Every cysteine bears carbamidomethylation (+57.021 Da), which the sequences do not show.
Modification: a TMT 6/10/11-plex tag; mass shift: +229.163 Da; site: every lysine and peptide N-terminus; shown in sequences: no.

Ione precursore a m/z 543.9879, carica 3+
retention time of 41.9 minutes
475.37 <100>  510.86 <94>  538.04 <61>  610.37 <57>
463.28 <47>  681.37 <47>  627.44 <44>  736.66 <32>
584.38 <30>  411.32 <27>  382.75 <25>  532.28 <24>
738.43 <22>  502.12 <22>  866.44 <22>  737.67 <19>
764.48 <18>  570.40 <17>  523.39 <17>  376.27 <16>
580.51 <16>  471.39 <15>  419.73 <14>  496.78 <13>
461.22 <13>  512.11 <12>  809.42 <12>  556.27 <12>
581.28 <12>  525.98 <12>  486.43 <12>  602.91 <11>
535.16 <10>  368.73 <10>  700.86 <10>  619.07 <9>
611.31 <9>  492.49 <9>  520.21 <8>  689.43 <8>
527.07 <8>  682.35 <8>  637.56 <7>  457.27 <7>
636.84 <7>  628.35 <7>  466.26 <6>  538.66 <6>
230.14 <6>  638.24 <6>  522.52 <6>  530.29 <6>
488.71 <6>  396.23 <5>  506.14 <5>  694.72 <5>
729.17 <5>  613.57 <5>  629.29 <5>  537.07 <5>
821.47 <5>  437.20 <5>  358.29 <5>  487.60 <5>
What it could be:
- NLVAHGQAFSK	almost certain, 99%
PTMs: only the fixed ones
Chemical formula: C68[13C]8H122N18[15N]2O19
Calculated mass: 1628.9404 Da
Intensity explained: 55%
Bond coverage: 9 of 10
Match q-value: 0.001
Protein: Armadillo repeat-containing protein 6 (ARMC6, Q6NXE6)
Species: Homo sapiens
Neutral mass: 1628.942 Da
Order not fixed by the main ion series: N1-L2
Marked peaks: 358.29 = y1-H2O | 376.27 = y1 | 382.75 = b5²⁺ | 396.23 = y5-H2O²⁺ | 411.32 = b6²⁺ | 457.27 = b2 | 463.28 = y2 | 466.26 = b7-H2O²⁺ | 475.37 = b7²⁺ | 510.86 = b8²⁺ | 556.27 = b3 | 584.38 = b9²⁺ | 610.37 = y3 | 611.31 = y3 isotope | 619.07 = b10-H2O²⁺ | 627.44 = b4 | 628.35 = b4 isotope | 681.37 = y4 | 682.35 = y4 isotope | 764.48 = b5 | 809.42 = y5 | 821.47 = b6 | 866.44 = y6

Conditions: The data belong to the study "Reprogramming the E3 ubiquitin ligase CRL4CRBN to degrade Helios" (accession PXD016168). The biological source of the sample is Homo sapiens. Experimental condition: run type: fraction series; strain: Jurkat; material: cells; health: T-cell acute lymphoblastic leukemia cell line; time: 4 hours; tmt channels: vehicle (DMSO) x3, ALV1 1 µM, ALV2 1 µM; fraction: 1. The protease used was trypsin. For these measurements the instrument was Orbitrap Fusion Lumos and fragmentation was done by CID. Fragment masses are of low resolution, good to about 0.5 m/z.